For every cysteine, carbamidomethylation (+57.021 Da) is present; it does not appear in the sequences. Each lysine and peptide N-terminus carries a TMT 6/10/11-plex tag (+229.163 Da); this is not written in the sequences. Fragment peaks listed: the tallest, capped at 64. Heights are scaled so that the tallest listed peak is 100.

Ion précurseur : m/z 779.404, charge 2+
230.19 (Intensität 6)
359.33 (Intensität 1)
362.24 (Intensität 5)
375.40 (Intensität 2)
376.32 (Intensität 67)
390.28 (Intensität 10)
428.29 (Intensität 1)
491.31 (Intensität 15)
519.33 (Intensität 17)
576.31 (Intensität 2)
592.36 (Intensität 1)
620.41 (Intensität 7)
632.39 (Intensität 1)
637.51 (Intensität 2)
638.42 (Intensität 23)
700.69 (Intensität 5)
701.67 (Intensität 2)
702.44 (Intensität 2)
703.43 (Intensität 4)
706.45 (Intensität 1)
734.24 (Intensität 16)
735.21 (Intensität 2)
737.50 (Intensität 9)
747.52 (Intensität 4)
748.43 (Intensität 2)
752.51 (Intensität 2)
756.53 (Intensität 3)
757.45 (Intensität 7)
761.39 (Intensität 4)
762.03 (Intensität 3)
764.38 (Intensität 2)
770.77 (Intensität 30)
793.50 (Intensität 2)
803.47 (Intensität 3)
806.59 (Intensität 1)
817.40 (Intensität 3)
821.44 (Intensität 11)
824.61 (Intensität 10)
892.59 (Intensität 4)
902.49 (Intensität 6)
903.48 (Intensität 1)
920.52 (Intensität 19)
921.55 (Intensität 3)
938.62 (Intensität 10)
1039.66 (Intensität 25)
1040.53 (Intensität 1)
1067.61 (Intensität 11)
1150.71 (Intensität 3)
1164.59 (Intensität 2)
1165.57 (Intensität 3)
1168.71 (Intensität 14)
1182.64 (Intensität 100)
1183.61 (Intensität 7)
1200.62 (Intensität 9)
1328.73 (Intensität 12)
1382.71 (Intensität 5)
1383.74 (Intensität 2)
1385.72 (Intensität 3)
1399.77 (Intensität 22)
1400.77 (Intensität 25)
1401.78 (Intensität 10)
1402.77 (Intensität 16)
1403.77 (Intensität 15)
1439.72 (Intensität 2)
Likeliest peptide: CETNSVFDK
Match probability: 0.99
Modified residues: only the fixed ones
Elemental formula: C61[13C]8H110N14[15N]2O22S
Theoretical neutral mass: 1556.7910 Da
Intensity explained: 66%
Bonds covered: 8 of 8
Taxon: Homo sapiens
Neutral mass: 1556.793 Da
Ions assigned: 362.24 (a1); 376.32 (y1); 390.28 (b1); 491.31 (a2 or y2); 519.33 (b2); 592.36 (a3); 638.42 (y3); 737.50 (y4); 770.77 (precursor-18^2); 803.47 (b5-18); 806.59 (y5-18); 821.44 (b5); 824.61 (y5); 892.59 (a6); 902.49 (b6-18); 920.52 (b6); 938.62 (y6); 1039.66 (y7); 1040.53 (y7 M+1); 1067.61 (b7); 1150.71 (y8-18); 1164.59 (b8-18); 1165.57 (b8-17); 1168.71 (y8); 1182.64 (b8); 1183.61 (b8 M+1)

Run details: Biological source: Homo sapiens. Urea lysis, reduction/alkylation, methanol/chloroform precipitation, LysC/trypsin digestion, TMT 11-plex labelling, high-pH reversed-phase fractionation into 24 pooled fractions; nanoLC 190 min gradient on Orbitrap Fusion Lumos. Sample conditions: run type: fraction series; strain: Jurkat; material: cells; health: T-cell acute lymphoblastic leukemia cell line; time: 4 hours; tmt channels: vehicle (DMSO) x3, ALV1 1 µM, ALV2 1 µM; fraction: 21. Cleaved with trypsin. Fragment spectra were generated by CID and measured on Orbitrap Fusion Lumos. Fragment m/z values are accurate only to about 0.5.